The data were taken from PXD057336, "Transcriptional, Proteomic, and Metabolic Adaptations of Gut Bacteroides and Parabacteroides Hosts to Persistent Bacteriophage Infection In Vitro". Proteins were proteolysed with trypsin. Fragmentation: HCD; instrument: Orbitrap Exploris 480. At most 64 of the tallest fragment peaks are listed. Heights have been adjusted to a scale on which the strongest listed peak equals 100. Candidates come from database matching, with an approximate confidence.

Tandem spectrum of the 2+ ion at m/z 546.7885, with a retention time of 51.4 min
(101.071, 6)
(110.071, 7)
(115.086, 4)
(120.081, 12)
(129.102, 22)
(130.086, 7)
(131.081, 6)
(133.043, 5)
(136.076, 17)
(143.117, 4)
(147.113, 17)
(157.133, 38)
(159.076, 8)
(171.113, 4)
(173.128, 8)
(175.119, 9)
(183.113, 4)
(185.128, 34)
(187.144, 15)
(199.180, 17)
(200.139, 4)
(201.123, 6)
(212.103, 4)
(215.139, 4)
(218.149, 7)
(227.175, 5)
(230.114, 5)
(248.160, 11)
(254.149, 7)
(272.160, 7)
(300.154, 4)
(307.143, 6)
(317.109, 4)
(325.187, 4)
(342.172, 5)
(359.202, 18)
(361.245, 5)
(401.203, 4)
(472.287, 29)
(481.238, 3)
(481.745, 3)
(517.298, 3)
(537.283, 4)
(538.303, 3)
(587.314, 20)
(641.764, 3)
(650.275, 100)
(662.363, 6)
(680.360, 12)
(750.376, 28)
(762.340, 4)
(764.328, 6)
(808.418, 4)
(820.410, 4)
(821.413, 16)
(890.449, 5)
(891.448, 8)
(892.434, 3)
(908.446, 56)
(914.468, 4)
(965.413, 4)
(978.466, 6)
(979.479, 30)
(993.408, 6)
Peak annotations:
175.119  y1 +R
359.202  y3 +PS
472.287  y4 +I
587.314  y5 +D
750.376  y6 +Y
821.413  y7 +A
908.446  y8 +S
979.479  y9 +A
185.128  b2 +IA
272.160  b3 +S
481.238  y9-18(2+)
254.149  b3-18
325.187  b4-18
157.133  a2
131.081  internal-AS-28
159.076  internal-AS
212.103  internal-ASA-18
230.114  internal-ASA
136.076  Imm-Y
Interpretation: IASAYDIPSR
Conf.: near certain, 99%
Mods: none | Chemical formula: C48H77N13O16 | Theoretical neutral mass: 1091.5611 Da | Intensity explained: 47% | Cleavages seen: 8 of 9 | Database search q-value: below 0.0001